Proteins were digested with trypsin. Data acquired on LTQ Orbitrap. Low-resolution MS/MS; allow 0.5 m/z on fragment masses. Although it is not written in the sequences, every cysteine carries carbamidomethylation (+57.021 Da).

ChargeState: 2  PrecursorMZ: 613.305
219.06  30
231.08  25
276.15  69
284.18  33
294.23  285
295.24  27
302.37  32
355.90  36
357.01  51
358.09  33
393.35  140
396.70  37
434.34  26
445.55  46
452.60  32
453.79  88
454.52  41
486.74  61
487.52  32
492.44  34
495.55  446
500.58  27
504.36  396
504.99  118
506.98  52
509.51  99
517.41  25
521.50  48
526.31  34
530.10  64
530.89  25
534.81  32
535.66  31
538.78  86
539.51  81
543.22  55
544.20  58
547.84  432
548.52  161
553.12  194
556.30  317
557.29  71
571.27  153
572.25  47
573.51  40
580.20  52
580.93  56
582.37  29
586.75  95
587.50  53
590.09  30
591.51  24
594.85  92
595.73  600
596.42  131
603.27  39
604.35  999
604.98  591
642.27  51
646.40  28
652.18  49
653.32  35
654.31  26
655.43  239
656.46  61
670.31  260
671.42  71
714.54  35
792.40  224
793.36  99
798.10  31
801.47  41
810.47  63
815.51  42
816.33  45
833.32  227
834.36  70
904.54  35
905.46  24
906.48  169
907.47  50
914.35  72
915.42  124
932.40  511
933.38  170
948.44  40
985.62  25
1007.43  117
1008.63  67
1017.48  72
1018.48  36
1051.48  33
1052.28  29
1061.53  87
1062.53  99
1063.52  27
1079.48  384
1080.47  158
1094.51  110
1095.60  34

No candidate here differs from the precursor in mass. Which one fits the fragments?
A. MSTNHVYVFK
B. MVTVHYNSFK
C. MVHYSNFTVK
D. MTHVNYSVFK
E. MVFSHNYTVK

Best fit: A
Matches among the b and y ions: 19 for A, 8 for B, 5 for C, 7 for D and 4 for E.

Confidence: 0.99
Labelled peaks:
y2 294.23
y3 393.35
y4 556.30
y5 655.43
y6 792.40
y7 906.48
y7++ 453.79
y8 1007.43
y8++ 504.36
y9 1094.51
y9++ 547.84
b2 219.06
b5 571.27
b6 670.31
b7 833.32
b8 932.40
b9 1079.48
y2-H2O 276.15
y9-H2O++ 538.78
b5-H2O 553.12
b7-NH3 816.33
b8-H2O 914.35
b8-NH3 915.42
b9-H2O 1061.53
b9-NH3 1062.53
a5 543.22
a6 642.27
a9 1051.48
precursor-H2O++ 604.35
y4 13C 557.29
b5 13C 572.25
y5 13C 656.46
b6 13C 671.42
y6 13C 793.36
b7 13C 834.36
y7 13C 907.47
b8 13C 933.38
b9-NH3 13C 1063.52
b9 13C 1080.47
y9 13C 1095.60